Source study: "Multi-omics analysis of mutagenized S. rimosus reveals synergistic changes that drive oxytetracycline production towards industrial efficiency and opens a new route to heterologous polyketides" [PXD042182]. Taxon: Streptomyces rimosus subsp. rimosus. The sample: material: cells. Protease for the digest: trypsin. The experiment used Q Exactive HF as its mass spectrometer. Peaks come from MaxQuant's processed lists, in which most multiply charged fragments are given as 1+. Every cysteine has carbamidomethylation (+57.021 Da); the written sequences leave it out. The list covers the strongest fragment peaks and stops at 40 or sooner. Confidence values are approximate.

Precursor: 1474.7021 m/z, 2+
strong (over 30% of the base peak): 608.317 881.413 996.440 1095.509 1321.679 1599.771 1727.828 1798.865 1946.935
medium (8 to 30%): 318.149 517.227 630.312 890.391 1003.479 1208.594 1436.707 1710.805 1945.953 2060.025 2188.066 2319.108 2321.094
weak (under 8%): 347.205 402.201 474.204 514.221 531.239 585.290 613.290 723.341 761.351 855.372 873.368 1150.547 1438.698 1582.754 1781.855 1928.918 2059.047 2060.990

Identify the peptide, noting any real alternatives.
1. LDSTNVMELFAQYDLIVDGTDNFATR (near certain, 99%)

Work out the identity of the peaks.
  347.205 y3
  402.201 internal STNV
  474.204 internal NVME
  514.221 b5-NH3
  531.239 b5
  608.317 y5
  613.290 b6-NH3
  630.312 b6
  723.341 y6
  761.351 b7
  873.368 b8-NH3
  881.413 y8
  890.391 b8
  996.440 y9
  1003.479 b9
  1095.509 y10
  1150.547 b10
  1208.594 y11
  1321.679 y12
  1436.707 y13
  1582.754 y14-NH3
  1599.771 y14
  1710.805 y15-NH3
  1727.828 y15
  1798.865 y16
  1928.918 y17-NH3
  2188.066 y19
  2319.108 y20

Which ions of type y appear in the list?
y3, y5, y6, y8, y9, y10, y11, y12, y13, y14, y15, y16, y19 and y20.